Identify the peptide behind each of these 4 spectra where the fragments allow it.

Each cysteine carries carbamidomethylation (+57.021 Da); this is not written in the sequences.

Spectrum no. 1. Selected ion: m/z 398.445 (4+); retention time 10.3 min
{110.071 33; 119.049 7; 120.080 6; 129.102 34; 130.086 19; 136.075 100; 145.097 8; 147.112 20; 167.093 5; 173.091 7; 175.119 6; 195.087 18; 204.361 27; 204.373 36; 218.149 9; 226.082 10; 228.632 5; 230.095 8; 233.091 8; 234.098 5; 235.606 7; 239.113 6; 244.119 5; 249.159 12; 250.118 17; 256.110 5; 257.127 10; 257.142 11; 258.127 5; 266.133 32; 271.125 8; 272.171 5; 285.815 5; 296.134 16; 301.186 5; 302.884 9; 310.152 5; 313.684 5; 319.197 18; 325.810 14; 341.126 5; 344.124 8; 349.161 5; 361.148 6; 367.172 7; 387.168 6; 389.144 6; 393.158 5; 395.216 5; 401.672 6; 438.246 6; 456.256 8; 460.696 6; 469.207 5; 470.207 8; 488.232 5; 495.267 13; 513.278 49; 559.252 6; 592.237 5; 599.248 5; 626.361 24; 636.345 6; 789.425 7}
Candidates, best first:
  M(ox)KE(-h2o)TAENYLGHTAK: 55%
  M(ox)KET(-h2o)AENYLGHTAK: 30%
  another sequence or form: 15%
Too few site-determining ions to place the modification firmly.
Assignments for the first candidate: H immonium = 110.071; y1-H2O = 129.102; y1-NH3 = 130.086; Y immonium = 136.075; int(TA-CO) = 145.097; y1 = 147.112; int(GH-CO) = 167.093; int(TA) = 173.091; int(GH) = 195.087; y2 = 218.149; y4 2+ = 228.632; b4-H2O 2+ = 235.606; int(HT) = 239.113; y5 2+ = 257.142; b2-H2O = 258.127; b5-H2O 2+ = 271.125; int(GHT) = 296.134; y3-H2O = 301.186; int(HTA) = 310.152; y6 2+ = 313.684; y3 = 319.197; int(GHTA) = 367.172; b3 = 387.168; b7-NH3 2+ = 393.158; y7 2+ = 395.216; b7 2+ = 401.672; y4-H2O = 438.246; y4 = 456.256; b4-H2O = 470.207; y5-H2O = 495.267; y5 = 513.278; b5 = 559.252; y6 = 626.361; y7 = 789.425

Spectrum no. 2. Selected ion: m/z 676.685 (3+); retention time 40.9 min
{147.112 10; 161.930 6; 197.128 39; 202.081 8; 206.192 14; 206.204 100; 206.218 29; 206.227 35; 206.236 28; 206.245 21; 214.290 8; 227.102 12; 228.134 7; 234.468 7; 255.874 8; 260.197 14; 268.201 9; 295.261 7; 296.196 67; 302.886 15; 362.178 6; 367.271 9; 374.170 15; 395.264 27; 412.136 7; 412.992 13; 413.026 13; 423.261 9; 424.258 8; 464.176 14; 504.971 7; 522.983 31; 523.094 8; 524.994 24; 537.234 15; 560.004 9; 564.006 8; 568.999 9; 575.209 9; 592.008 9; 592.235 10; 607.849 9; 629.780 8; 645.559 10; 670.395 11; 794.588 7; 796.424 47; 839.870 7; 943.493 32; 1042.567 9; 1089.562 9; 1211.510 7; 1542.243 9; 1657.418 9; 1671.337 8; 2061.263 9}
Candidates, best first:
  (+26)-IGVVQFSNDVFPEFYLK: 90%
Assignments: y1 = 147.112; b2 = 197.128; y2 = 260.197; a3 = 268.201; b3 = 296.196; a4 = 367.271; int(FPE) = 374.170; b4 = 395.264; y3 = 423.261; int(FSND) = 464.176; int(PEFY) = 537.234; b6 = 670.395; y6 = 796.424; y7 = 943.493; y8 = 1042.567

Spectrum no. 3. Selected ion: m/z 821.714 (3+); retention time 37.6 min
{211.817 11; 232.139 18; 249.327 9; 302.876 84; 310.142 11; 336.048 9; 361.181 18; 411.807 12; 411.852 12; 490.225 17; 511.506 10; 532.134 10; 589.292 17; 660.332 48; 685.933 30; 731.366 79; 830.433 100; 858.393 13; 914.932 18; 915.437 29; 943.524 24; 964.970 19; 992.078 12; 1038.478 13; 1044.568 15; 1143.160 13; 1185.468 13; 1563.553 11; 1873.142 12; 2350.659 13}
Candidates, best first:
  TASEM(ox)VLADDNFSTIVAAVEEGR plus a sodium ion in place of a proton (+21.982 Da), site not determined: 90%
Assignments: y2 = 232.139; y3 = 361.181; y4 = 490.225; y5 = 589.292; y6 = 660.332; y7 = 731.366; y8 = 830.433; y16 2+ = 858.393; y17 2+ = 914.932; y17 2+ M+1 = 915.437; y9 = 943.524; y10 = 1044.568; b11 = 1185.468

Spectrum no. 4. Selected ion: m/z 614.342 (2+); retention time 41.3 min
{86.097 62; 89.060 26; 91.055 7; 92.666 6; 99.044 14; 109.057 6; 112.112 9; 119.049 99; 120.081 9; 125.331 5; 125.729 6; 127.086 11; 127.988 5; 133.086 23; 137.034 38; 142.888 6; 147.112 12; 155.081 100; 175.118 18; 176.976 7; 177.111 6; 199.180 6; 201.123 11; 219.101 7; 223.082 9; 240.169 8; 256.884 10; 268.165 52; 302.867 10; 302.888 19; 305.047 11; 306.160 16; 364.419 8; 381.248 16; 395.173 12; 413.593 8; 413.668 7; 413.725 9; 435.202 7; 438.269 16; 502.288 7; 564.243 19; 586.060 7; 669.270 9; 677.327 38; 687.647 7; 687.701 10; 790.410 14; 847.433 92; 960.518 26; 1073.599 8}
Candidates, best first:
  (+26)-AGLLGLLEEMR: 90%
Assignments: L/I immonium = 86.097; a2 = 127.086; b2 = 155.081; y1 = 175.118; a3 = 240.169; b3 = 268.165; y2 = 306.160; b4 = 381.248; y3 = 435.202; b5 = 438.269; y4 = 564.243; y5 = 677.327; y6 = 790.410; y7 = 847.433; y8 = 960.518; y9 = 1073.599

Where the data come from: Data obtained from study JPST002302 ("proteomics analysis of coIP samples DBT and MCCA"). In terms of species, the sample is from Mus musculus. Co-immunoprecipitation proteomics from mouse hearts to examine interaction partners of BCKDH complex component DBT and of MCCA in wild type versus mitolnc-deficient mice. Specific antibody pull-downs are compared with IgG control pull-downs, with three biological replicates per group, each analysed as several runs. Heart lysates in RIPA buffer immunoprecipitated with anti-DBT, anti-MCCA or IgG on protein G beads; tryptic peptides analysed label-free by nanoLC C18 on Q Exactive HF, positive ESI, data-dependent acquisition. enzyme=trypsin. Dissociation method: HCD.